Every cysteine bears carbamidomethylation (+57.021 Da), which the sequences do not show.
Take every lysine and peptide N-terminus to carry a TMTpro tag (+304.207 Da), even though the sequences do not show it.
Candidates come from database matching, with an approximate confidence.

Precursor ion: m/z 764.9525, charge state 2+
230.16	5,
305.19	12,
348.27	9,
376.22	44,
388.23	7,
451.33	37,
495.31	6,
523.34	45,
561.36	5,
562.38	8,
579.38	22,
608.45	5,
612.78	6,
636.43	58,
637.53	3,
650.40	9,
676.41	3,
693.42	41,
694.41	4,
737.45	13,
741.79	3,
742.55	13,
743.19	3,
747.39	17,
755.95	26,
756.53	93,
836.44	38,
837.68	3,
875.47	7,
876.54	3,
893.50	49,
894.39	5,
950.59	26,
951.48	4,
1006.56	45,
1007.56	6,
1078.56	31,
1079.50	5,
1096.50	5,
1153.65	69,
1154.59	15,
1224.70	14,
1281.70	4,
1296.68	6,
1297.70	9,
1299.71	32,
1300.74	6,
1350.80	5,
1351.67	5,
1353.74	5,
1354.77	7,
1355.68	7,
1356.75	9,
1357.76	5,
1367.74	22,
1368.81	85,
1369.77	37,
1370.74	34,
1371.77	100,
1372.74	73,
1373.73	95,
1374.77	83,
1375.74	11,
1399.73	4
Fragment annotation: y1 (451.33), y2 (579.38), y3 (693.42), y5 (893.50), y6 (1006.56), y7 (1153.65), b1 (376.22), b2 (523.34), b3 (636.43), b5 (836.44), b6 (950.59), b7 (1078.56), y2-H2O (561.36), y2-NH3 (562.38), y3-NH3 (676.41), y5-H2O (875.47), a1 (348.27), a2 (495.31), a3 (608.45), a4 (737.45), b4-H2O or y4-NH3 (747.39), precursor-H2O++ (755.95), b3 isotope (637.53), y3 isotope (694.41), y5 isotope (894.39), b6 isotope (951.48), y6 isotope (1007.56), b7 isotope (1079.50), y7 isotope (1154.59)
Candidate peptides:
1) AFLEANQK, 0.99
Mods: only the fixed ones | Chemical formula: C57[13C]14H115N13[15N]4O19 | Monoisotopic mass: 1527.8906 Da | Precursor mass error: -0.1 ppm | Bond coverage: 6 of 7 | Source protein: AAA ATPase forming ring-shaped complexes (arc, A0A291Q4L0) | Species: Streptomyces formicae | Observed mass: 1527.890 Da | Order not shown by the fragments: E4-A5

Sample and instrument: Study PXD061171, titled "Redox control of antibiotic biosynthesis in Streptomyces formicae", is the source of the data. The sample originates from Streptomyces formicae. Sample details: material: whole-cell biomass; medium: SFM agar; time: 5 days growth. Digestion was done with trypsin. Instrument and fragmentation method: Orbitrap Eclipse, CID. MS2 resolution: low (0.5 m/z tolerance).